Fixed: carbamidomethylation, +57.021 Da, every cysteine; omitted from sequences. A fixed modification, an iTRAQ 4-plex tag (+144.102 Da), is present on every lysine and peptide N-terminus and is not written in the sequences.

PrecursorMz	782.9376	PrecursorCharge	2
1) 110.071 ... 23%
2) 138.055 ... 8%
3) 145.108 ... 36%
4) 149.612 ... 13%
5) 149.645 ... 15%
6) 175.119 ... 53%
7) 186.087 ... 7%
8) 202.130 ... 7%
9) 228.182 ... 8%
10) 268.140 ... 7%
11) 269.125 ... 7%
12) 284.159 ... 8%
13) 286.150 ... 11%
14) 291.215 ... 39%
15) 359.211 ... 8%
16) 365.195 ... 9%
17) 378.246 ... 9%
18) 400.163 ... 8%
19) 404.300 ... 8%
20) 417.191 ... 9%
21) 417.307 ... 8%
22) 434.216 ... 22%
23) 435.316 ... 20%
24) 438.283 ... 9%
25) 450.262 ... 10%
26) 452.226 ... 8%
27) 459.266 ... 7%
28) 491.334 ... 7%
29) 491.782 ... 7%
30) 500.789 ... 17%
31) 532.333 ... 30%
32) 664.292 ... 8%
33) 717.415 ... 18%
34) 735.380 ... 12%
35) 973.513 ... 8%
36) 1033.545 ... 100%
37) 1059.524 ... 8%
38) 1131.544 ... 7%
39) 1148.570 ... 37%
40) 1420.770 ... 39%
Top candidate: KN(+0.98)GQISTLMQR (0.99)
Backbone bonds with an ion: 7 of 10
Neutral mass: 1563.861 Da
Fragment matches:
145.108 → intact tag
175.119 → y1
186.087 → internal-GQ
286.150 → y2-NH3
417.191 → y3-NH3
417.307 → b1
434.216 → y3
450.262 → b6-H2O++
459.266 → b6++
500.789 → b7-H2O++
532.333 → b2
717.415 → b4
735.380 → y6
1033.545 → y9
1131.544 → y10-NH3
1148.570 → y10

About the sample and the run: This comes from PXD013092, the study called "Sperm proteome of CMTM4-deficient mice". Species: Mus musculus. The proteins were cleaved with trypsin. The data come from Q Exactive.